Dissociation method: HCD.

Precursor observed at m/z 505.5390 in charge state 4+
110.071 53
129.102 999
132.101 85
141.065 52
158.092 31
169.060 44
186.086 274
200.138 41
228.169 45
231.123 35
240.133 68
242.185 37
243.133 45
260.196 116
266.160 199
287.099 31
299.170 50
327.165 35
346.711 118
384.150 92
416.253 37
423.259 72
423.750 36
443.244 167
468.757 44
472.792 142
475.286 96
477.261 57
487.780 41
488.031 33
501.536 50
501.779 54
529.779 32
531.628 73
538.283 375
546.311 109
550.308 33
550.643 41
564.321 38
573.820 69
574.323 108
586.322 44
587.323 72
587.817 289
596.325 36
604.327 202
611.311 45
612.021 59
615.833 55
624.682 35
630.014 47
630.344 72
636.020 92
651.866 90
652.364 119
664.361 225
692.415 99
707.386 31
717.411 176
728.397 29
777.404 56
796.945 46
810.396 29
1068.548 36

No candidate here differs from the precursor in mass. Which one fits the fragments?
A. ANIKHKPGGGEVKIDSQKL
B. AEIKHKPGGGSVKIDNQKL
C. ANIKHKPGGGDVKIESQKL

C, that is, ANIKHKPGGGDVKIESQKL.

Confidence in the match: 0.99
Marked peaks:
H immonium 110.07
y1 132.10
a2 158.09
b2-NH3 169.06
b2 186.09
int(VK) 228.17
y2-H2O 242.19
int(IE) 243.13
y2 260.20
int(KH) 266.16
int(GGGD) 287.10
b3 299.17
b6^2+ 346.71
int(PGGGD) 384.15
y7^2+ 423.26
b8^2+ 423.75
y13^3+ 443.24
y8^2+ 472.79
y4 475.29
y18^4+ 487.78
y18^4+ M+1 488.03
y15^3+ 531.63
b11^2+ 538.28
b5-H2O 546.31
y10-NH3^2+ 550.31
b5 564.32
y16^3+ 574.32
y5-H2O 586.32
y11^2+ 587.32
b12^2+ 587.82
y5 604.33
y17^3+ 612.02
y12^2+ 615.83
b18^3+ 630.01
b18^3+ M+1 630.34
b13^2+ 651.87
b13^2+ M+1 652.36
y13^2+ 664.36
b6 692.42
y6 717.41
y15^2+ 796.95